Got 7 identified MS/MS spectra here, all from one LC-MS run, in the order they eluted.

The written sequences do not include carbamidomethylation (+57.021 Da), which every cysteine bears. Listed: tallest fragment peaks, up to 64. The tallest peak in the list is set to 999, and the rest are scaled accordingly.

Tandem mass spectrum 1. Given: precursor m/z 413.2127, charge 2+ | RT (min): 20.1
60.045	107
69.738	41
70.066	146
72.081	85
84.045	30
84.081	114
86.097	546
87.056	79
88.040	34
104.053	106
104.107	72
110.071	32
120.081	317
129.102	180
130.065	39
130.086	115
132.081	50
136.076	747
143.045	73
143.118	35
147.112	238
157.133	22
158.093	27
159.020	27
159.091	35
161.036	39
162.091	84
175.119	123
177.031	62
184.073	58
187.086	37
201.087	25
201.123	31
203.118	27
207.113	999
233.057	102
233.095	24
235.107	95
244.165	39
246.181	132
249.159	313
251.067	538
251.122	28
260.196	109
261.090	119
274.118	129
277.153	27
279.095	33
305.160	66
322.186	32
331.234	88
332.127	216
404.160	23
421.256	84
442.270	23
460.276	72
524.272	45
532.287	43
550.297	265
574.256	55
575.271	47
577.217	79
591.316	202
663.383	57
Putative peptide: SFMEALK
Confidence in the match: 95%
Elemental formula: C37H60N8O11S
Theoretical neutral mass: 824.4102 Da
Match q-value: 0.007
Labelled peaks:
60.045	107	a1
69.738	41	unknown
70.066	146	unknown
72.081	85	unknown
84.045	30	imm E-H2O
84.081	114	imm K-NH3
86.097	546	imm L/I
87.056	79	unknown
88.040	34	unknown
104.053	106	imm M
104.107	72	unknown
110.071	32	unknown
120.081	317	imm F
129.102	180	y1-H2O
130.065	39	unknown
130.086	115	y1-NH3
132.081	50	unknown
136.076	747	unknown
143.045	73	unknown
143.118	35	unknown
147.112	238	y1
157.133	22	unknown
158.093	27	unknown
159.020	27	unknown
159.091	35	unknown
161.036	39	unknown
162.091	84	unknown
175.119	123	unknown
177.031	62	unknown
184.073	58	unknown
187.086	37	unknown
201.087	25	unknown
201.123	31	unknown
203.118	27	unknown
207.113	999	a2
233.057	102	unknown
233.095	24	unknown
235.107	95	b2
244.165	39	unknown
246.181	132	unknown
249.159	313	unknown
251.067	538	unknown
251.122	28	unknown
260.196	109	y2
261.090	119	unknown
274.118	129	unknown
277.153	27	unknown
279.095	33	unknown
305.160	66	unknown
322.186	32	unknown
331.234	88	y3
332.127	216	MEA internal
404.160	23	unknown
421.256	84	unknown
442.270	23	y4-H2O
460.276	72	y4
524.272	45	unknown
532.287	43	unknown
550.297	265	unknown
574.256	55	unknown
575.271	47	unknown
577.217	79	unknown
591.316	202	y5
663.383	57	unknown

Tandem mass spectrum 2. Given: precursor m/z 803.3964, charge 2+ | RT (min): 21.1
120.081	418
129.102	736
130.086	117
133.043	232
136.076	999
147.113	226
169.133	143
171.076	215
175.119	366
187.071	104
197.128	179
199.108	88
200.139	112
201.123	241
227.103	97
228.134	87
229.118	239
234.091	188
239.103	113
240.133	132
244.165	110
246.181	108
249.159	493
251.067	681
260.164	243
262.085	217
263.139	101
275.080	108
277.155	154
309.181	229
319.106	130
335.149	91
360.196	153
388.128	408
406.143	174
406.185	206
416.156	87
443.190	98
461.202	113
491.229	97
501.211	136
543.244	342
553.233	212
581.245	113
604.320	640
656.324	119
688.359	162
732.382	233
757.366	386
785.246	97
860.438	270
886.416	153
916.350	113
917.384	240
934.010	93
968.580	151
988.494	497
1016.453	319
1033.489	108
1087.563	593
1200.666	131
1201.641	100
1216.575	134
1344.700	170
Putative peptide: CTGSIVQQQPFGGAR
Confidence in the match: 99%
Elemental formula: C67H108N22O22S
Theoretical neutral mass: 1604.7729 Da
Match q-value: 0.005
Labelled peaks:
120.081	418	imm F
129.102	736	unknown
130.086	117	unknown
133.043	232	a1
136.076	999	unknown
147.113	226	unknown
169.133	143	unknown
171.076	215	unknown
175.119	366	y1
187.071	104	unknown
197.128	179	unknown
199.108	88	unknown
200.139	112	unknown
201.123	241	unknown
227.103	97	unknown
228.134	87	unknown
229.118	239	unknown
234.091	188	a2
239.103	113	unknown
240.133	132	unknown
244.165	110	unknown
246.181	108	unknown
249.159	493	unknown
251.067	681	unknown
260.164	243	unknown
262.085	217	b2
263.139	101	unknown
275.080	108	unknown
277.155	154	unknown
309.181	229	unknown
319.106	130	b3
335.149	91	unknown
360.196	153	y4
388.128	408	b4-H2O
406.143	174	b4
406.185	206	unknown
416.156	87	unknown
443.190	98	unknown
461.202	113	unknown
491.229	97	unknown
501.211	136	b5-H2O
543.244	342	unknown
553.233	212	unknown
581.245	113	unknown
604.320	640	y6
656.324	119	unknown
688.359	162	unknown
732.382	233	y7
757.366	386	unknown
785.246	97	unknown
860.438	270	y8
886.416	153	unknown
916.350	113	unknown
917.384	240	unknown
934.010	93	unknown
968.580	151	unknown
988.494	497	y9
1016.453	319	unknown
1033.489	108	unknown
1087.563	593	y10
1200.666	131	unknown
1201.641	100	unknown
1216.575	134	unknown
1344.700	170	y13

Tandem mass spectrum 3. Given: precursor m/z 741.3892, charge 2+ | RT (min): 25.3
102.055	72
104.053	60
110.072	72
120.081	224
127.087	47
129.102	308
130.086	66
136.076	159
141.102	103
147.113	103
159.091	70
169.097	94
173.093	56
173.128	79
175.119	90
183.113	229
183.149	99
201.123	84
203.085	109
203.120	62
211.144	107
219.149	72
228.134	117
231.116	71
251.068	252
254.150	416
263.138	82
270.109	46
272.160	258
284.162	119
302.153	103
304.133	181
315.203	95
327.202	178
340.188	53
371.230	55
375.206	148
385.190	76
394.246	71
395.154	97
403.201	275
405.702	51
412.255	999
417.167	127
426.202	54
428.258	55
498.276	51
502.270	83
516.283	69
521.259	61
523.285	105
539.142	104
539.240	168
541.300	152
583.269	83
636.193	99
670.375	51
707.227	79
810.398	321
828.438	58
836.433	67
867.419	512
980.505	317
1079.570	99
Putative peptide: VTAMVLGPGDEPPAK
Confidence in the match: 99%
Elemental formula: C65H108N16O21S
Theoretical neutral mass: 1480.7596 Da
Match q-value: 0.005
Labelled peaks:
102.055	72	imm E
104.053	60	imm M
110.072	72	unknown
120.081	224	unknown
127.087	47	unknown
129.102	308	y1-H2O
130.086	66	y1-NH3
136.076	159	unknown
141.102	103	PA-CO internal
147.113	103	y1
159.091	70	unknown
169.097	94	PA internal
173.093	56	TA internal
173.128	79	a2
175.119	90	unknown
183.113	229	b2-H2O
183.149	99	unknown
201.123	84	b2
203.085	109	AM internal
203.120	62	MV-CO internal
211.144	107	unknown
219.149	72	unknown
228.134	117	unknown
231.116	71	MV internal
251.068	252	unknown
254.150	416	b3-H2O
263.138	82	unknown
270.109	46	PGD internal
272.160	258	b3
284.162	119	unknown
302.153	103	AMV internal
304.133	181	TAM internal
315.203	95	y3
327.202	178	unknown
340.188	53	unknown
371.230	55	unknown
375.206	148	a4
385.190	76	b4-H2O
394.246	71	y4-H2O
395.154	97	unknown
403.201	275	b4
405.702	51	y8(2+)
412.255	999	y4
417.167	127	unknown
426.202	54	unknown
428.258	55	unknown
498.276	51	unknown
502.270	83	b5
516.283	69	unknown
521.259	61	unknown
523.285	105	y5-H2O
539.142	104	unknown
539.240	168	unknown
541.300	152	y5
583.269	83	unknown
636.193	99	unknown
670.375	51	unknown
707.227	79	unknown
810.398	321	y8
828.438	58	unknown
836.433	67	unknown
867.419	512	y9
980.505	317	y10
1079.570	99	y11

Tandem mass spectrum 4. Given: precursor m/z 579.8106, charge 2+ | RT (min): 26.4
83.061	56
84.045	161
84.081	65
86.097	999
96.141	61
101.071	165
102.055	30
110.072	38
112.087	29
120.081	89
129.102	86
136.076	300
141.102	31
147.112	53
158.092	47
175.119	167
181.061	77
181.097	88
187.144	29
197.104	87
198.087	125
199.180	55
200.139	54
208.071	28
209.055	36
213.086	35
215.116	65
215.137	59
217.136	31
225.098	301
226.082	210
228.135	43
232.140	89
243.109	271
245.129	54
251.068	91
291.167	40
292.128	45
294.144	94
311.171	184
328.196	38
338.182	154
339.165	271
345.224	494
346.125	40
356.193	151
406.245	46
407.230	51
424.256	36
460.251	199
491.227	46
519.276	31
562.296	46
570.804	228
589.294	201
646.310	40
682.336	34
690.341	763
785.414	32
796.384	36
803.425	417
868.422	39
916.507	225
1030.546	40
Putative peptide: QNLLTEDLGR
Confidence in the match: 99%
Elemental formula: C48H83N15O18
Theoretical neutral mass: 1157.6041 Da
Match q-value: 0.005
Labelled peaks:
83.061	56	unknown
84.045	161	imm E-H2O
84.081	65	unknown
86.097	999	imm L/I
96.141	61	unknown
101.071	165	a1
102.055	30	imm E
110.072	38	unknown
112.087	29	imm R-NH3
120.081	89	unknown
129.102	86	unknown
136.076	300	unknown
141.102	31	unknown
147.112	53	unknown
158.092	47	y1-NH3
175.119	167	y1
181.061	77	unknown
181.097	88	unknown
187.144	29	LT-CO internal
197.104	87	unknown
198.087	125	unknown
199.180	55	unknown
200.139	54	NL-CO internal
208.071	28	unknown
209.055	36	unknown
213.086	35	unknown
215.116	65	a2
215.137	59	LT internal
217.136	31	unknown
225.098	301	b2-H2O
226.082	210	b2-NH3
228.135	43	NL internal
232.140	89	y2
243.109	271	b2
245.129	54	unknown
251.068	91	unknown
291.167	40	unknown
292.128	45	unknown
294.144	94	unknown
311.171	184	unknown
328.196	38	a3
338.182	154	b3-H2O
339.165	271	b3-NH3
345.224	494	y3
346.125	40	TED internal
356.193	151	b3
406.245	46	unknown
407.230	51	unknown
424.256	36	unknown
460.251	199	y4
491.227	46	unknown
519.276	31	unknown
562.296	46	unknown
570.804	228	prec-H2O(2+)
589.294	201	y5
646.310	40	unknown
682.336	34	b6-NH3
690.341	763	y6
785.414	32	y7-H2O
796.384	36	b7-H2O
803.425	417	y7
868.422	39	unknown
916.507	225	y8
1030.546	40	y9

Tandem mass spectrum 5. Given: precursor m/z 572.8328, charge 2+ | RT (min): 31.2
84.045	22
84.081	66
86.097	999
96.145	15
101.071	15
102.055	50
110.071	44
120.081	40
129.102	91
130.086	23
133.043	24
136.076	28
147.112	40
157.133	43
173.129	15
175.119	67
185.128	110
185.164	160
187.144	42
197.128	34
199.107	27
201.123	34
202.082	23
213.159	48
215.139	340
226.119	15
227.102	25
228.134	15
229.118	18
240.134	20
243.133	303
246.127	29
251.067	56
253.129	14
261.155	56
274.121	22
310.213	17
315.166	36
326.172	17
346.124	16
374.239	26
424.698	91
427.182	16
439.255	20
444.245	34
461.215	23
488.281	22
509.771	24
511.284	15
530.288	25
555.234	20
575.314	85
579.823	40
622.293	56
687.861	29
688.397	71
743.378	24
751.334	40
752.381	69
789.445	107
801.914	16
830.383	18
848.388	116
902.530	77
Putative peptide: LEITISNLNK
Confidence in the match: 99%
Elemental formula: C50H89N13O17
Theoretical neutral mass: 1143.6499 Da
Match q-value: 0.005
Labelled peaks:
84.045	22	imm E-H2O
84.081	66	imm K-NH3
86.097	999	imm L/I
96.145	15	unknown
101.071	15	unknown
102.055	50	imm E
110.071	44	unknown
120.081	40	unknown
129.102	91	y1-H2O
130.086	23	y1-NH3
133.043	24	unknown
136.076	28	unknown
147.112	40	y1
157.133	43	unknown
173.129	15	IS-CO internal
175.119	67	unknown
185.128	110	unknown
185.164	160	unknown
187.144	42	unknown
197.128	34	unknown
199.107	27	unknown
201.123	34	IS internal
202.082	23	SN internal
213.159	48	unknown
215.139	340	a2
226.119	15	unknown
227.102	25	unknown
228.134	15	NL internal
229.118	18	unknown
240.134	20	unknown
243.133	303	b2
246.127	29	unknown
251.067	56	unknown
253.129	14	unknown
261.155	56	y2
274.121	22	unknown
310.213	17	unknown
315.166	36	ISN internal
326.172	17	unknown
346.124	16	unknown
374.239	26	y3
424.698	91	unknown
427.182	16	unknown
439.255	20	b4-H2O
444.245	34	unknown
461.215	23	unknown
488.281	22	y4
509.771	24	unknown
511.284	15	unknown
530.288	25	unknown
555.234	20	unknown
575.314	85	y5
579.823	40	unknown
622.293	56	unknown
687.861	29	unknown
688.397	71	y6
743.378	24	unknown
751.334	40	unknown
752.381	69	unknown
789.445	107	y7
801.914	16	unknown
830.383	18	unknown
848.388	116	unknown
902.530	77	y8

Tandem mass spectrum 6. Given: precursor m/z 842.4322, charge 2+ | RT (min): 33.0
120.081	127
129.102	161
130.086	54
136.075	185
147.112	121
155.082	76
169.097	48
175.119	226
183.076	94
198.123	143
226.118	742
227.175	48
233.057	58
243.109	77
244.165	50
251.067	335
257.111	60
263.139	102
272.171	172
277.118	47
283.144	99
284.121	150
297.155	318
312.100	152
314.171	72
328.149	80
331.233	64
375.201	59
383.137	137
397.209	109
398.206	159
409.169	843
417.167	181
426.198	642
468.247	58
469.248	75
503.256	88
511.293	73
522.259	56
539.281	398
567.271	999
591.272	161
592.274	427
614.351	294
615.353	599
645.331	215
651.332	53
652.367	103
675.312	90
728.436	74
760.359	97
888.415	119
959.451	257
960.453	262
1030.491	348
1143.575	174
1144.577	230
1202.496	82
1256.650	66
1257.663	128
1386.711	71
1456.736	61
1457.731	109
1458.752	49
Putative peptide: VQAELLAAQDAAGAAER
Confidence in the match: 90%
Elemental formula: C70H118N22O26
Theoretical neutral mass: 1682.8588 Da
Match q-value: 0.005
Labelled peaks:
120.081	127	unknown
129.102	161	unknown
130.086	54	unknown
136.075	185	unknown
147.112	121	unknown
155.082	76	unknown
169.097	48	unknown
175.119	226	y1
183.076	94	unknown
198.123	143	unknown
226.118	742	unknown
227.175	48	unknown
233.057	58	unknown
243.109	77	unknown
244.165	50	unknown
251.067	335	unknown
257.111	60	unknown
263.139	102	unknown
272.171	172	unknown
277.118	47	unknown
283.144	99	unknown
284.121	150	unknown
297.155	318	unknown
312.100	152	unknown
314.171	72	unknown
328.149	80	unknown
331.233	64	unknown
375.201	59	y3
383.137	137	unknown
397.209	109	unknown
398.206	159	unknown
409.169	843	unknown
417.167	181	unknown
426.198	642	unknown
468.247	58	unknown
469.248	75	unknown
503.256	88	y5
511.293	73	unknown
522.259	56	unknown
539.281	398	unknown
567.271	999	unknown
591.272	161	unknown
592.274	427	unknown
614.351	294	unknown
615.353	599	unknown
645.331	215	y7
651.332	53	unknown
652.367	103	unknown
675.312	90	unknown
728.436	74	unknown
760.359	97	y8
888.415	119	y9
959.451	257	y10
960.453	262	y10 isotope
1030.491	348	y11
1143.575	174	y12
1144.577	230	y12 isotope
1202.496	82	unknown
1256.650	66	y13
1257.663	128	unknown
1386.711	71	unknown
1456.736	61	y15
1457.731	109	unknown
1458.752	49	unknown

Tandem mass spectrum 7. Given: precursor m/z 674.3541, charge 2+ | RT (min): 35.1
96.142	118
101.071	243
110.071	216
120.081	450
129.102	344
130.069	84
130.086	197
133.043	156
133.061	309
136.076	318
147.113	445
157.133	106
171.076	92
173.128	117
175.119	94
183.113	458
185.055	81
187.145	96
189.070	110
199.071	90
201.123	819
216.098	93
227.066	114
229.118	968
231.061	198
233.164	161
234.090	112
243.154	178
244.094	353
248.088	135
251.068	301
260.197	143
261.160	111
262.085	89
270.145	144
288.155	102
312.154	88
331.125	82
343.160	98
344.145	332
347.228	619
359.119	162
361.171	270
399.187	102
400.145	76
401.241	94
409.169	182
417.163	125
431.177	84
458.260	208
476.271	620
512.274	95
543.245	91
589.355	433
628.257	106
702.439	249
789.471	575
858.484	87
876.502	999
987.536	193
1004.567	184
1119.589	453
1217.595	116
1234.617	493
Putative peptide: IDDQSSLIESLK
Confidence in the match: 99%
Elemental formula: C57H98N14O23
Theoretical neutral mass: 1346.6929 Da
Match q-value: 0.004
Labelled peaks:
96.142	118	unknown
101.071	243	imm Q
110.071	216	unknown
120.081	450	unknown
129.102	344	y1-H2O
130.069	84	unknown
130.086	197	y1-NH3
133.043	156	unknown
133.061	309	unknown
136.076	318	unknown
147.113	445	y1
157.133	106	unknown
171.076	92	unknown
173.128	117	unknown
175.119	94	unknown
183.113	458	unknown
185.055	81	unknown
187.145	96	unknown
189.070	110	unknown
199.071	90	unknown
201.123	819	a2
216.098	93	QS internal
227.066	114	unknown
229.118	968	b2
231.061	198	DD internal
233.164	161	unknown
234.090	112	unknown
243.154	178	unknown
244.094	353	DQ internal
248.088	135	unknown
251.068	301	unknown
260.197	143	y2
261.160	111	unknown
262.085	89	unknown
270.145	144	SSL-H2O internal
288.155	102	SSL internal
312.154	88	unknown
331.125	82	DQS internal
343.160	98	unknown
344.145	332	b3
347.228	619	y3
359.119	162	DDQ internal
361.171	270	unknown
399.187	102	unknown
400.145	76	unknown
401.241	94	SSLI internal
409.169	182	unknown
417.163	125	unknown
431.177	84	unknown
458.260	208	y4-H2O
476.271	620	y4
512.274	95	unknown
543.245	91	unknown
589.355	433	y5
628.257	106	b6-H2O
702.439	249	y6
789.471	575	y7
858.484	87	y8-H2O
876.502	999	y8
987.536	193	y9-NH3
1004.567	184	y9
1119.589	453	y10
1217.595	116	y11-NH3
1234.617	493	y11

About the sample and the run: Conditions of this sample: organism: Heteractis magnifica; material: tentacle tissue. Peptides were produced with trypsin as the protease. The mass spectrometer used was Q Exactive, with HCD as the fragmentation method.